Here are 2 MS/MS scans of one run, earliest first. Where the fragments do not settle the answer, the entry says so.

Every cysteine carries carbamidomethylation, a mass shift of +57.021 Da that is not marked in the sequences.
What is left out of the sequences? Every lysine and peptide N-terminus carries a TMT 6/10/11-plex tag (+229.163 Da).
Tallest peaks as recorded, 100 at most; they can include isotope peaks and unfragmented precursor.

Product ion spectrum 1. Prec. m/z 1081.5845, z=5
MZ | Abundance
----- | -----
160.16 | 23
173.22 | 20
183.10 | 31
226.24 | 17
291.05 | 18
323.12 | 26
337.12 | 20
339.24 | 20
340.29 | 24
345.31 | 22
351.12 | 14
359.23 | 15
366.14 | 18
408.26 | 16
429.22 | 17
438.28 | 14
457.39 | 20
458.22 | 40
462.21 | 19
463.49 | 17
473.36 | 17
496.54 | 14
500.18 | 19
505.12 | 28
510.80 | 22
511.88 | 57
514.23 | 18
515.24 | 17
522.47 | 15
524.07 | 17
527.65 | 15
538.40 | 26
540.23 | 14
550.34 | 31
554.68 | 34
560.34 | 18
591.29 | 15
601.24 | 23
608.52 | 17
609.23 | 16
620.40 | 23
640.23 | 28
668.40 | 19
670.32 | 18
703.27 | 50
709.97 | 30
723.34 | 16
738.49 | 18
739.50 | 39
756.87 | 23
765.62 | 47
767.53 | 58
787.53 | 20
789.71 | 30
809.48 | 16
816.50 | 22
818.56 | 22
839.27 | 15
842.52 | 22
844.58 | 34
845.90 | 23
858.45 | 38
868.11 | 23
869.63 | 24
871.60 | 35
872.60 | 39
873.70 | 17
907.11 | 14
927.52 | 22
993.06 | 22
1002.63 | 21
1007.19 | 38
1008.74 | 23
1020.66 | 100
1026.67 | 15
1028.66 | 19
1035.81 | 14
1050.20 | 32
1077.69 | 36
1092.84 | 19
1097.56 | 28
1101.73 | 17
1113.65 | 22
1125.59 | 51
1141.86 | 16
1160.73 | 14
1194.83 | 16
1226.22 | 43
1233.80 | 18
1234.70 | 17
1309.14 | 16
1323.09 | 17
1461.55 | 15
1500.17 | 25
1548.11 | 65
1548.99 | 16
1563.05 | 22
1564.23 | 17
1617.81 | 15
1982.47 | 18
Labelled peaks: nothing assigned
Peptide matches: no peptide assigned

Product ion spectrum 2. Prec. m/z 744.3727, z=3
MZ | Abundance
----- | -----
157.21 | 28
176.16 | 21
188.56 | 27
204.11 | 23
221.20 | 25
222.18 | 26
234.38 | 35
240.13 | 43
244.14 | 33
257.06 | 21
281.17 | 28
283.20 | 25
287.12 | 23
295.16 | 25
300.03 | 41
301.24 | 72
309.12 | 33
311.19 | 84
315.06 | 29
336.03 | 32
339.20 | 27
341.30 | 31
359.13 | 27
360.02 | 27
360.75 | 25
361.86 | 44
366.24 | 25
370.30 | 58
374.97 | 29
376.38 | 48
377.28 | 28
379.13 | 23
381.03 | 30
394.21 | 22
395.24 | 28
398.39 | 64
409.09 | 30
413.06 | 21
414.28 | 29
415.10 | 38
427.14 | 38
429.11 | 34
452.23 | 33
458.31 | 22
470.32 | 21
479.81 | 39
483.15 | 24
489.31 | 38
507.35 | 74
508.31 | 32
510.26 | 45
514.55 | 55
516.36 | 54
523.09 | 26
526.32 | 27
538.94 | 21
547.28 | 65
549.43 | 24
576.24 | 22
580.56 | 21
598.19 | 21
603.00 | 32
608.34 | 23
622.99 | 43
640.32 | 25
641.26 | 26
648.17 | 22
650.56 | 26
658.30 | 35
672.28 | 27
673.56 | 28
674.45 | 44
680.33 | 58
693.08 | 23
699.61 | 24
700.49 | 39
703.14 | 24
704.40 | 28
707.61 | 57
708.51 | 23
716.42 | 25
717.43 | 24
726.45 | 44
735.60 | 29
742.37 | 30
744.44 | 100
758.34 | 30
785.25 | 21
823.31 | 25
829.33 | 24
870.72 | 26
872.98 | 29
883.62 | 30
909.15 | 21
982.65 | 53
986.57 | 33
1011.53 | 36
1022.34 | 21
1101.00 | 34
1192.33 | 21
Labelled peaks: nothing assigned
Peptide matches: none found

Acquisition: Organism(s): Homo sapiens. enzyme=trypsin. Spectra from Orbitrap Fusion, fragmentation method HCD. Low-resolution MS/MS; allow 0.5 m/z on fragment masses.